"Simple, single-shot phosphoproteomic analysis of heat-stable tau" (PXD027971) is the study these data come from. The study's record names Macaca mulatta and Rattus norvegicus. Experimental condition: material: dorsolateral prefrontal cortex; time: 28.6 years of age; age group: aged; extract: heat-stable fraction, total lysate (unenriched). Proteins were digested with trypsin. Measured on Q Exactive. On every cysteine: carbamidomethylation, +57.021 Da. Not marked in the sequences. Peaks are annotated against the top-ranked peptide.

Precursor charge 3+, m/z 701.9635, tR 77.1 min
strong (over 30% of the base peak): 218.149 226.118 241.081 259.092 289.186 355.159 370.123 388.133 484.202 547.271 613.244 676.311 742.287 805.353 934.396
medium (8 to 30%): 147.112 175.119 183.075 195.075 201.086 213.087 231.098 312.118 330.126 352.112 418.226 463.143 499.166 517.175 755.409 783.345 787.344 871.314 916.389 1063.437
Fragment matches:
147.112: y1
218.149: y2
289.186: y3
312.118: int. EEA-H2O
330.126: int. EEA
355.159: int. PQE
370.123: int. EEE-H2O
388.133: int. EEE
418.226: y4
484.202: int. PQEE
517.175: int. EEEE
547.271: y5
613.244: int. PQEEE
676.311: y6
742.287: int. PQEEEE
783.345: b7
787.344: y7-H2O
805.353: y7
916.389: y8-H2O
934.396: y8
1063.437: y9
Possible sequences: {"GLPQEEEEEEEEEEEAAK": 0.99}
Modifications: none
Formula: C85H130N20O42
Calculated mass: 2102.8651 Da
Backbone bonds with an ion: 10 of 17
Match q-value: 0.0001
Observed mass: 2102.869 Da
Order taken from the database: G1-E7